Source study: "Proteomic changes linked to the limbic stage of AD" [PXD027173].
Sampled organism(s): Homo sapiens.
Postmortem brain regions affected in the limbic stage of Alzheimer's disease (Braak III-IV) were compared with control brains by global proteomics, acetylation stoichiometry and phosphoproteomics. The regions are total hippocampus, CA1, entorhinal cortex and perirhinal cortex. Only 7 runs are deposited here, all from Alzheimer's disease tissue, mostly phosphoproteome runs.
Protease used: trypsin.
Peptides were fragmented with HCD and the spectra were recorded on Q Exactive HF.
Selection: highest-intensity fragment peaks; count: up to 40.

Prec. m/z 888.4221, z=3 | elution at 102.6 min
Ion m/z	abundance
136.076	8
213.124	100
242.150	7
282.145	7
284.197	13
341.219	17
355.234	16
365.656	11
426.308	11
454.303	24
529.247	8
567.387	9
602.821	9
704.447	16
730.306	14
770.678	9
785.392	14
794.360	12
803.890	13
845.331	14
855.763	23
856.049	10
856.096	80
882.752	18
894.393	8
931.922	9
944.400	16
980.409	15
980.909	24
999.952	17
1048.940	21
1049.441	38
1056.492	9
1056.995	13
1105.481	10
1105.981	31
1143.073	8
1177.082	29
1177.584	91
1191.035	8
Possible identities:
1) LGIAVIHGEAQDAESDLVDGRHS(ph)PP (confidence 0.99)
Elemental formula: C110H176N33O42P
Share of listed intensity explained: 64%
Cleavages seen: 11 of 24
From protein: Phosphoribosyl pyrophosphate synthase-associated protein 2 (PRPSAP2, O60256)
Residues: 205-229
Taxon: Homo sapiens
Observed mass: 2662.244 Da
Interpreted peaks: y2 = 213.124, internal GIA = 242.150, y3-H3PO4 = 282.145, b3 = 284.197, internal GIAV = 341.219, b4 = 355.234, y6(2+) = 365.656, a5 = 426.308, b5 = 454.303, y9(2+) = 529.247, b6 = 567.387, b12(2+) = 602.821, b7 = 704.447, y6 = 730.306, b16(2+) = 803.890, y7 = 845.331, p-H3PO4(3+) = 855.763, p-NH3(3+) = 882.752, y8 = 944.400, y18(2+) = 980.409, y18(2+) isotope = 980.909, y19-H3PO4(2+) = 999.952, y19(2+) = 1048.940, y19(2+) isotope = 1049.441, y20-H3PO4(2+) = 1056.492, y20-H3PO4(2+) isotope = 1056.995, y20(2+) = 1105.481, b23-H3PO4(2+) = 1177.082